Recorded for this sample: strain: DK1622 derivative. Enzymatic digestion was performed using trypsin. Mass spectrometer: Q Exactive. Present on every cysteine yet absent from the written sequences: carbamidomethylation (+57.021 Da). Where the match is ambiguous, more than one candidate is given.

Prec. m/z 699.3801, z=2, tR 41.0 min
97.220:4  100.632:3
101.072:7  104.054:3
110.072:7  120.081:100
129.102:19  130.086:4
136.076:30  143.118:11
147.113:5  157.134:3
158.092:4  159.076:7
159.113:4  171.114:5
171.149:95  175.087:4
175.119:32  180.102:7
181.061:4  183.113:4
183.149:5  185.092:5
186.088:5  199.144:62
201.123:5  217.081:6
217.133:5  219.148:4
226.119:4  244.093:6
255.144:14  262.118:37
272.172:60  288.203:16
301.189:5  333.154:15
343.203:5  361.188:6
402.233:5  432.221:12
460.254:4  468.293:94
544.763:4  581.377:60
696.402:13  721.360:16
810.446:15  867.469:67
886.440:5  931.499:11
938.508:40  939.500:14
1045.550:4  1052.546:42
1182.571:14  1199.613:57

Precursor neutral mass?
1396.746 Da, from (m/z − 1.00728) × 2.

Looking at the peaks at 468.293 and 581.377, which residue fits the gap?
The spacing comes out at 113.084. That corresponds to leucine or isoleucine (L/I), residue mass 113.084.

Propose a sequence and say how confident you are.
1. VVFNAGNDIPVPR	0.99

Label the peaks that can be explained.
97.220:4[?]  100.632:3[?]
101.072:7[?]  104.054:3[?]
110.072:7[?]  120.081:100[imm(F)]
129.102:19[?]  130.086:4[?]
136.076:30[?]  143.118:11[?]
147.113:5[?]  157.134:3[?]
158.092:4[y1-NH3+]  159.076:7[?]
159.113:4[?]  171.114:5[?]
171.149:95[a2+]  175.087:4[?]
175.119:32[y1+]  180.102:7[?]
181.061:4[?]  183.113:4[?]
183.149:5[?]  185.092:5[?]
186.088:5[int. NA]  199.144:62[b2+]
201.123:5[?]  217.081:6[?]
217.133:5[?]  219.148:4[?]
226.119:4[?]  244.093:6[?]
255.144:14[y2-NH3+]  262.118:37[int. FN]
272.172:60[y2+]  288.203:16[?]
301.189:5[?]  333.154:15[int. FNA]
343.203:5[?]  361.188:6[int. VFN]
402.233:5[?]  432.221:12[int. VFNA]
460.254:4[b4+]  468.293:94[y4+]
544.763:4[?]  581.377:60[y5+]
696.402:13[y6+]  721.360:16[?]
810.446:15[y7+]  867.469:67[y8+]
886.440:5[?]  931.499:11[?]
938.508:40[y9+]  939.500:14[?]
1045.550:4[?]  1052.546:42[y10+]
1182.571:14[?]  1199.613:57[y11+]

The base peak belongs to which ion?
The annotation at m/z 120.081 is imm(F), which stands for the immonium ion of phenylalanine.

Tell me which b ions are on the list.
b2 and b4.

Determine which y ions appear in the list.
y1, y2, y4, y5, y6, y7, y8, y9, y10 and y11.

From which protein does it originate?
Peptidase M1 membrane alanine aminopeptidase domain-containing protein (MXAN_3159, Q1D7L1), residues 892 to 904.